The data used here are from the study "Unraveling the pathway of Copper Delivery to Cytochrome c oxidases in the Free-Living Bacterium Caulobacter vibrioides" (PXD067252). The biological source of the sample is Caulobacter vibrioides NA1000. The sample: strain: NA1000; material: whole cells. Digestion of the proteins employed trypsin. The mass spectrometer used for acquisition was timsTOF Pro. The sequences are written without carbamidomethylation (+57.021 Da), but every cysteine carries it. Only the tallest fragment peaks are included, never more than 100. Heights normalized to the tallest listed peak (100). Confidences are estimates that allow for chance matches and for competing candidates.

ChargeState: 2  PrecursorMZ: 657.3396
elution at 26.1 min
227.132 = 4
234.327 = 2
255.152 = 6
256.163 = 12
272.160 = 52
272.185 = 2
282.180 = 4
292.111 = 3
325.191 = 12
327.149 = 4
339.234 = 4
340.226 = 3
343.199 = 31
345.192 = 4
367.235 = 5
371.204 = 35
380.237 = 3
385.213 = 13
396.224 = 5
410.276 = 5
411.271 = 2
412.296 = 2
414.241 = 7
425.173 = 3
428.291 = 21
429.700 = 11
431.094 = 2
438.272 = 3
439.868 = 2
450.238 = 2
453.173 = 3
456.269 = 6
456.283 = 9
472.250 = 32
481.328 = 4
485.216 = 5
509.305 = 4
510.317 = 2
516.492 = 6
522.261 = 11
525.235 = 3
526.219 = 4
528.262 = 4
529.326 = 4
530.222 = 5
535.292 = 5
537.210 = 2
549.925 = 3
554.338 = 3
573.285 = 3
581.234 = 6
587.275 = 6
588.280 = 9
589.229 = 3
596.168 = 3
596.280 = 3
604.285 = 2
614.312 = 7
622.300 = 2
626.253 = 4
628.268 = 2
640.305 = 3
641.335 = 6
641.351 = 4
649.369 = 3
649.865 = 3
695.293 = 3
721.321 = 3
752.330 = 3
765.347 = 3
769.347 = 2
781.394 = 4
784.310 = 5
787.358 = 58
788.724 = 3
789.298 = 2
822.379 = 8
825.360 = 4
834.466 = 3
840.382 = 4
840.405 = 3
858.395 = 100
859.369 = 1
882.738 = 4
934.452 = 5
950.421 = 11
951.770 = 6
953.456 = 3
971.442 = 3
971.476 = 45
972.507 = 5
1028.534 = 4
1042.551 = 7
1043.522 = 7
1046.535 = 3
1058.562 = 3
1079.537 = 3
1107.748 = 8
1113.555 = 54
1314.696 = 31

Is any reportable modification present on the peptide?
Yes. Modification entry: deamidation on N9.

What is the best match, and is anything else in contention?
SLAALAEAN(deam)THSK
P(correct): 0.99
Alternative assignments: none close

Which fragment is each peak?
{"858.395": "y8", "787.358": "y7", "1113.555": "y11", "272.160": "b3", "971.476": "y9", "371.204": "y3", "472.250": "y4", "343.199": "b4", "256.163": "int(LAA)", "325.191": "b4-H2O", "429.700": "y8++", "456.283": "b5", "587.275": "y5", "840.382": "y8-H2O", "509.305": "b6-H2O", "640.305": "y6-H2O", "438.272": "b5-H2O", "769.347": "y7-H2O"}